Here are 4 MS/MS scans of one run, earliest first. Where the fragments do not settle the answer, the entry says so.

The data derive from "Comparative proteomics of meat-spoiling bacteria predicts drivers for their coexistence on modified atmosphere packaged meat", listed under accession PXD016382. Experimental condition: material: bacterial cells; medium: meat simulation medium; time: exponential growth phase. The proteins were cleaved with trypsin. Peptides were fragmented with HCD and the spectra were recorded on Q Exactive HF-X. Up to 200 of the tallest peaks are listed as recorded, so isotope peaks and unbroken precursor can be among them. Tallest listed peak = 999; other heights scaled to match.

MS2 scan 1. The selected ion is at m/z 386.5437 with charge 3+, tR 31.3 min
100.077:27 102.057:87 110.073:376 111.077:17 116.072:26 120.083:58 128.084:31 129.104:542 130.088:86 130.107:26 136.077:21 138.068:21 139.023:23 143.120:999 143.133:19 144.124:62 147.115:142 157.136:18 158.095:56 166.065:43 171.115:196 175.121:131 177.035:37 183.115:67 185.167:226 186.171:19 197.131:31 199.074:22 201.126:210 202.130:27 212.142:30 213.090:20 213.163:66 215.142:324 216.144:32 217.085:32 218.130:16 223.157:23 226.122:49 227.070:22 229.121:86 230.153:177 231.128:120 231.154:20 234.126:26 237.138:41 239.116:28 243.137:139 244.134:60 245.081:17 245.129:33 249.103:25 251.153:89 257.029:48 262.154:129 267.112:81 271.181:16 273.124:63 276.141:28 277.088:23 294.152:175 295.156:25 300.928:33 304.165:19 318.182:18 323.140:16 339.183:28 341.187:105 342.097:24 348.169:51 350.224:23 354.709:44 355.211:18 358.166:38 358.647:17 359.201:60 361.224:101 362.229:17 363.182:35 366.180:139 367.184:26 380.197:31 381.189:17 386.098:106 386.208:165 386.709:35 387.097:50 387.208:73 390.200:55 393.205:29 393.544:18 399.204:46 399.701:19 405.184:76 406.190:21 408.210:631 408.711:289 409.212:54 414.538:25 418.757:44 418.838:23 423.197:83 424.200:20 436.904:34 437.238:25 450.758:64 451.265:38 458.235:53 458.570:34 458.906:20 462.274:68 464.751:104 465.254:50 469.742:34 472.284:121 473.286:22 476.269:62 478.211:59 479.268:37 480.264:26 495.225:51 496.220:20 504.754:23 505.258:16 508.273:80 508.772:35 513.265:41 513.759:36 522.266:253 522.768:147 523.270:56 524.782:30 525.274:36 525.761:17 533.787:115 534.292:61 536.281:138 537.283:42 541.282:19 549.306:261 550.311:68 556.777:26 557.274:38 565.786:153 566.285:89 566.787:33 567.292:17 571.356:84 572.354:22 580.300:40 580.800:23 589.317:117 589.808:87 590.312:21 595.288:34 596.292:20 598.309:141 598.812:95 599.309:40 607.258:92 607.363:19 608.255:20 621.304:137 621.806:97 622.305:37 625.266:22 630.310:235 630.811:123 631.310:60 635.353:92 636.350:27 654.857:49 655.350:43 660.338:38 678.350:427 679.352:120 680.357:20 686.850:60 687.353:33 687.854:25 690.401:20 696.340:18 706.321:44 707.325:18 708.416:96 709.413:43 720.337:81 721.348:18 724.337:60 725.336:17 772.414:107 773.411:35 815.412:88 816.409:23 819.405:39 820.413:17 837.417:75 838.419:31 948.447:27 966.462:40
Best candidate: LDIHESTVSR picked at isotope +1 - confident
Intensity explained: 31%; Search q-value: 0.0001
Peak labels:
175.121	y(1)
262.154	y(2)
361.224	y(3)
462.274	y(4)
549.306	y(5)
678.350	y(6)
815.412	y(7)
408.210	y(7)²⁺
464.751	y(8)²⁺
522.266	y(9)²⁺
229.121	b(2)
479.268	b(4)
158.095	y(1)-NH3
245.129	y(2)-NH3
660.338	y(6)-H2O
399.204	y(7)-H2O²⁺
513.265	y(9)-H2O²⁺
513.759	y(9)-NH3²⁺
201.126	a(2)
386.208	precursor³⁺
366.180	int. DIH
380.197	int. IHE
495.225	int. DIHE
102.057	Imm-E
110.073	Imm-H
111.077	Imm-H isotope
202.130	a(2) isotope
362.229	y(3) isotope
367.184	int. DIH isotope
408.711	y(7)²⁺ isotope
409.212	y(7)²⁺ 2nd isotope
465.254	y(8)²⁺ isotope
522.768	y(9)²⁺ isotope
523.270	y(9)²⁺ 2nd isotope
550.311	y(5) isotope
679.352	y(6) isotope
680.357	y(6) 2nd isotope
816.409	y(7) isotope

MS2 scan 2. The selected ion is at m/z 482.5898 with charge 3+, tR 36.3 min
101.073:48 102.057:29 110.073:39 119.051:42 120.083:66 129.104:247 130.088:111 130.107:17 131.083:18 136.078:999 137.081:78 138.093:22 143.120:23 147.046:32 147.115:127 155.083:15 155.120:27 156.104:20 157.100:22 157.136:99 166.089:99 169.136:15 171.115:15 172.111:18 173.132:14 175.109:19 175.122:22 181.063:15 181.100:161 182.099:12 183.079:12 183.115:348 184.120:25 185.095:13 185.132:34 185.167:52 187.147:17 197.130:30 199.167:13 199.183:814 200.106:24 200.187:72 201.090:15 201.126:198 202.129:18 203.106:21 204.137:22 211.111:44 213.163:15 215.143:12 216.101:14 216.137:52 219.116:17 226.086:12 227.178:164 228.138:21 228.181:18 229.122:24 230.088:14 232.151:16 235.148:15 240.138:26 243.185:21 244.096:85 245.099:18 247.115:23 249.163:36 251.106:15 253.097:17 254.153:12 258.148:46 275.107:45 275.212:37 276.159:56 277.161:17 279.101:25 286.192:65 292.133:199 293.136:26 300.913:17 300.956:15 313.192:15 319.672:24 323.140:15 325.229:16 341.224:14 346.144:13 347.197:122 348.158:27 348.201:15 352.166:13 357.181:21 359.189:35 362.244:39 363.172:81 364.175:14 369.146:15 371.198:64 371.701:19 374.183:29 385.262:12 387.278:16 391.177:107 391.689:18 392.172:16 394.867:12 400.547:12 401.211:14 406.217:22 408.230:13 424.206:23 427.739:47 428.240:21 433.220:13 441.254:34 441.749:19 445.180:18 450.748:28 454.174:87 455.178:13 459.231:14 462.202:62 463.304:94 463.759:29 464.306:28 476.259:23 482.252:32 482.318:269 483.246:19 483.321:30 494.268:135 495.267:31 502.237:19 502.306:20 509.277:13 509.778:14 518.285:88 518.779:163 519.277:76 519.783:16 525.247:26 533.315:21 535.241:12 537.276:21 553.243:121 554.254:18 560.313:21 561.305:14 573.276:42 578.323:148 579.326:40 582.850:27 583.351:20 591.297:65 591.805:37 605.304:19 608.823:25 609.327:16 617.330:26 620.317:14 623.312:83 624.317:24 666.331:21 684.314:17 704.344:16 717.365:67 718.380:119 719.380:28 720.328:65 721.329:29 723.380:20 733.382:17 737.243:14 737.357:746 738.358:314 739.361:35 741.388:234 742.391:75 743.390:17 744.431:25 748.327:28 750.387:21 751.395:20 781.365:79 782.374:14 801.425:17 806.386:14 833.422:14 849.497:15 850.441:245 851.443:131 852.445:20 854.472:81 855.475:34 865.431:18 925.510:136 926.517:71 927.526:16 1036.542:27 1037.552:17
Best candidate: EVYQALYDTSKK picked at isotope +1 - confident
Intensity explained: 33%; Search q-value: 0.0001
Peak labels:
147.115	y(1)
275.212	y(2)
362.244	y(3)
232.151	y(4)²⁺
578.323	y(5)
741.388	y(6)
371.198	y(6)²⁺
854.472	y(7)
427.739	y(7)²⁺
925.510	y(8)
608.823	y(10)²⁺
406.217	y(10)³⁺
229.122	b(2)
129.104	y(1)-H2O
130.088	y(1)-NH3
560.313	y(5)-H2O
723.380	y(6)-H2O
1036.542	y(9)-NH3
518.285	y(9)-H2O²⁺
518.779	y(9)-NH3²⁺
211.111	b(2)-H2O
502.237	b(4)-H2O
573.276	b(5)-H2O
102.057	a(1)
201.126	a(2)
482.252	precursor³⁺
313.192	int. QAL
363.172	int. YQA
476.259	int. YQAL
101.073	Imm-Q
136.078	Imm-Y
130.107	y(1)-H2O isotope
137.081	Imm-Y isotope
202.129	a(2) isotope
364.175	int. YQA isotope
371.701	y(6)²⁺ isotope
428.240	y(7)²⁺ isotope
519.277	y(9)-NH3²⁺ isotope
519.783	y(9)-NH3²⁺ 2nd isotope
579.326	y(5) isotope
609.327	y(10)²⁺ isotope
742.391	y(6) isotope
743.390	y(6) 2nd isotope
855.475	y(7) isotope
926.517	y(8) isotope
927.526	y(8) 2nd isotope
1037.552	y(9)-NH3 isotope

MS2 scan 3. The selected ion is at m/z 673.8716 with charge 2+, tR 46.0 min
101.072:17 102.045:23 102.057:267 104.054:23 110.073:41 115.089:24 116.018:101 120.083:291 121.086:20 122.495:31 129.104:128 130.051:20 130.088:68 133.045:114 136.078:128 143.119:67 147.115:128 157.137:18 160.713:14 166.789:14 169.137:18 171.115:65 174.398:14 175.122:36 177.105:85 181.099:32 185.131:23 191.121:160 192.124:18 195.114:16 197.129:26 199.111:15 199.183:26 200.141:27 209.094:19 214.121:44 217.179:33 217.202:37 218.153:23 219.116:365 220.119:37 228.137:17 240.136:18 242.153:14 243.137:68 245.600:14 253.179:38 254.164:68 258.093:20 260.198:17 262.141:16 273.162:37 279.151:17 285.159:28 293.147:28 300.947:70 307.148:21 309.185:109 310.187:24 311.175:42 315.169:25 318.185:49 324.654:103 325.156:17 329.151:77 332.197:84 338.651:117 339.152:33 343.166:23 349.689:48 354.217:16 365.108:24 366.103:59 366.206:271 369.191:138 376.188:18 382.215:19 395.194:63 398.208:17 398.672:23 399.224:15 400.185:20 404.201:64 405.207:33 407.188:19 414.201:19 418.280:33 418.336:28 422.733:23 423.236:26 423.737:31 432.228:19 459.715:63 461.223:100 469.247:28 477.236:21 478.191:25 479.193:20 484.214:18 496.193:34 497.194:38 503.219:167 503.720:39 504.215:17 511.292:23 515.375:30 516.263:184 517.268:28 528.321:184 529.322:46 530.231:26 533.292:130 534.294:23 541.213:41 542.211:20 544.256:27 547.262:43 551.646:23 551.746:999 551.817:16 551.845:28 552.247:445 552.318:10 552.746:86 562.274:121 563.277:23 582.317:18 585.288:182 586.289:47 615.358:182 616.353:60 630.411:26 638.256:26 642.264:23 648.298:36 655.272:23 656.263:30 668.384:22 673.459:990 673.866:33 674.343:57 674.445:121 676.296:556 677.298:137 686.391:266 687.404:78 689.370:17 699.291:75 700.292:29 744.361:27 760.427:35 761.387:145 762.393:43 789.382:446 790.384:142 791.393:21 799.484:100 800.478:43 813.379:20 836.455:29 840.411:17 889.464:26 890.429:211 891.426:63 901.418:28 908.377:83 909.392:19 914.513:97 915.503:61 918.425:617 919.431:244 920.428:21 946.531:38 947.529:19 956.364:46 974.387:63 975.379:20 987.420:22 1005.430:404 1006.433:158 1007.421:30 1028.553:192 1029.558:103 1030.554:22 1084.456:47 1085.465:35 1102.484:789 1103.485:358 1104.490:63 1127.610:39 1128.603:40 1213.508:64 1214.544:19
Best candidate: FAVNDLASPVNAK picked at isotope +1 - confident
Intensity explained: 17%; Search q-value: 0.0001; Protein match: Heme uptake protein IsdC (isdC, A0AAW8RCH6)
Peak labels:
147.115	y(1)
218.153	y(2)
332.197	y(3)
528.321	y(5)
615.358	y(6)
686.391	y(7)
799.484	y(8)
914.513	y(9)
1028.553	y(10)
1127.610	y(11)
219.116	b(2)
318.185	b(3)
432.228	b(4)
547.262	b(5)
129.104	y(1)-H2O
130.088	y(1)-NH3
200.141	y(2)-H2O
315.169	y(3)-NH3
511.292	y(5)-NH3
668.384	y(7)-H2O
530.231	b(5)-NH3
191.121	a(2)
120.083	Imm-F
121.086	Imm-F isotope
192.124	a(2) isotope
220.119	b(2) isotope
529.322	y(5) isotope
1029.558	y(10) isotope
1030.554	y(10) 2nd isotope

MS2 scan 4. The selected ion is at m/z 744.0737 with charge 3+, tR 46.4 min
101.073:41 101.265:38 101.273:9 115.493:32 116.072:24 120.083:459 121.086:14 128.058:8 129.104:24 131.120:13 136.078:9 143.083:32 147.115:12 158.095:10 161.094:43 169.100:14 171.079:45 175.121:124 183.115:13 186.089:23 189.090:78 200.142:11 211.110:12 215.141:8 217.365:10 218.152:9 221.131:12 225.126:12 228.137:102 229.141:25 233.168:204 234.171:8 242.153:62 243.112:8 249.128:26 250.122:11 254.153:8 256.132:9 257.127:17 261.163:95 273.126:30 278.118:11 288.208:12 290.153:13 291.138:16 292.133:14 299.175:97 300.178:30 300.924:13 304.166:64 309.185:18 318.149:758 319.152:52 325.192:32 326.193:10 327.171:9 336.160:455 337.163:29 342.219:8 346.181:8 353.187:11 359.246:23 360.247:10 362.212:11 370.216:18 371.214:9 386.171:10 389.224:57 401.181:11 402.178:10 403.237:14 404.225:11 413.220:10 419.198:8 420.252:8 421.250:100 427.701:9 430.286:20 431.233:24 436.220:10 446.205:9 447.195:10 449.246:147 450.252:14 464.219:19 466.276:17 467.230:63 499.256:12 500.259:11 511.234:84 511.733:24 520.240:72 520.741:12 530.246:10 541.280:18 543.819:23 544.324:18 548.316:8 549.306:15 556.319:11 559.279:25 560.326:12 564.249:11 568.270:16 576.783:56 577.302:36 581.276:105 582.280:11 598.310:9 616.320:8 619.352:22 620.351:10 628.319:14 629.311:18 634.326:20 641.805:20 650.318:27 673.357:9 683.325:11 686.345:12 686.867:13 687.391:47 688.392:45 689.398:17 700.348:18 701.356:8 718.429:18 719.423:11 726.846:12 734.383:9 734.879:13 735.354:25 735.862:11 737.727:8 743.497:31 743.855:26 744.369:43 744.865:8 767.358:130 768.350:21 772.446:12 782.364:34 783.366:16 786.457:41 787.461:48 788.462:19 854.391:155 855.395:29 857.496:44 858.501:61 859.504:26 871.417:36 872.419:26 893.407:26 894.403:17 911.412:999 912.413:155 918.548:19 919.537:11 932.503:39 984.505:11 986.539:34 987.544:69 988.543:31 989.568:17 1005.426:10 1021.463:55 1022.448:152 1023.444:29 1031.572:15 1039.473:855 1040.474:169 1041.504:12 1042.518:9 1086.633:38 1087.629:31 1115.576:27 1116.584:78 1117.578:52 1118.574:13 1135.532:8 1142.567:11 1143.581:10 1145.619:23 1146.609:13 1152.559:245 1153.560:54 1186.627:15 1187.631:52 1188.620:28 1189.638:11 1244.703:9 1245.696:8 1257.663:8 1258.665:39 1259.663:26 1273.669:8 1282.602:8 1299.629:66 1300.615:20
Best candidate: TGHAYVAGNIGTPASLVAQTATK picked at isotope +2 - possible
Peak labels:
147.115	y(1)
420.252	y(4)
548.316	y(5)
619.352	y(6)
718.429	y(7)
918.548	y(9)
989.568	y(10)
1086.633	y(11)
543.819	y(11)²⁺
1244.703	y(13)
530.246	b(5)
629.311	b(6)
700.348	b(7)
871.417	b(9)
436.220	b(9)²⁺
984.505	b(10)
1041.504	b(11)
1142.567	b(12)
129.104	y(1)-H2O
116.072	y(2)-NH3²⁺
854.391	b(9)-NH3
427.701	b(9)-NH3²⁺
737.727	precursor-NH3³⁺
101.073	Imm-Q
136.078	Imm-Y
544.324	y(11)²⁺ isotope
620.351	y(6) isotope
701.356	b(7) isotope
855.395	b(9)-NH3 isotope
872.419	b(9) isotope
1087.629	y(11) isotope
1245.696	y(13) isotope